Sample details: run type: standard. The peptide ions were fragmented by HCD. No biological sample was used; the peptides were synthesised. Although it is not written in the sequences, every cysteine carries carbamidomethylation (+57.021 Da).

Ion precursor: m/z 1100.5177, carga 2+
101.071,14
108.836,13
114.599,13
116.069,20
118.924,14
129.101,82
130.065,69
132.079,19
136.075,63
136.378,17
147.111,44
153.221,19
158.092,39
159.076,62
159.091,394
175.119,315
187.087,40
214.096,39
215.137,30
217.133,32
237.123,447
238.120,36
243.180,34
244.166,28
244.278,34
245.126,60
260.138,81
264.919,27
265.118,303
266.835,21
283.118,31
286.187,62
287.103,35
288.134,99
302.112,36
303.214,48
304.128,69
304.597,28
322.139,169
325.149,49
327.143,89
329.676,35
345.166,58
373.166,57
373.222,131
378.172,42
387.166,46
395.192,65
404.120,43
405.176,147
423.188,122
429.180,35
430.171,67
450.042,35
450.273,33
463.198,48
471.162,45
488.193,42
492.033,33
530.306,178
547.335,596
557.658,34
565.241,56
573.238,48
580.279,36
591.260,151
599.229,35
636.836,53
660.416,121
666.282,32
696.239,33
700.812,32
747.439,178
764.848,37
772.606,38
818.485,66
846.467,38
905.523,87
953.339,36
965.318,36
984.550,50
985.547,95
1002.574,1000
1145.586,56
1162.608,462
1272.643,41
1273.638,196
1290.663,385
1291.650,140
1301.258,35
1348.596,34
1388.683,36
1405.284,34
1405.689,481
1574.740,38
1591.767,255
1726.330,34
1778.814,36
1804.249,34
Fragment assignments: 175.12 [y1 +R], 303.21 [y2 +K], 547.34 [y4 +PF], 660.42 [y5 +L], 818.49 [y7 +AS], 905.52 [y8 +S], 1002.57 [y9 +P], 1162.61 [y10 +C], 1290.66 [y11 +Q], 1405.69 [y12 +D], 1591.77 [y13 +W], 265.12 [b2 +TY], 322.14 [b3 +G], 423.19 [b4 +T], 158.09 [y1-NH3], 286.19 [y2-NH3], 530.31 [y4-NH3], 985.55 [y9-NH3], 1145.59 [y10-NH3], 1272.64 [y11-H2O], 1273.64 [y11-NH3], 636.84 [y11-H2O++], 1574.74 [y13-NH3], 304.13 [b3-H2O], 405.18 [b4-H2O], 591.26 [b5-H2O], 237.12 [a2], 395.19 [a4], 159.08 [internal-GT], 217.13 [internal-PF-CO], 245.13 [internal-PF], 260.14 [internal-TW-CO], 288.13 [internal-TW], 302.11 [internal-WD], 373.17 [internal-WW], 373.22 [internal-PFK], 430.17 [internal-WDQ], 488.19 [internal-WWD], 101.07 [immonium Q], 136.08 [immonium Y], 159.09 [immonium W]
Interpretation: TYGTWWDQCPSASLPFKR
Assignment confidence: secure, 99%
Theoretical neutral mass: 2199.0208 Da
Mass error: +0.0 ppm
Intensity explained: 75%
Bond coverage: 14 of 17
Neutral mass: 2199.021 Da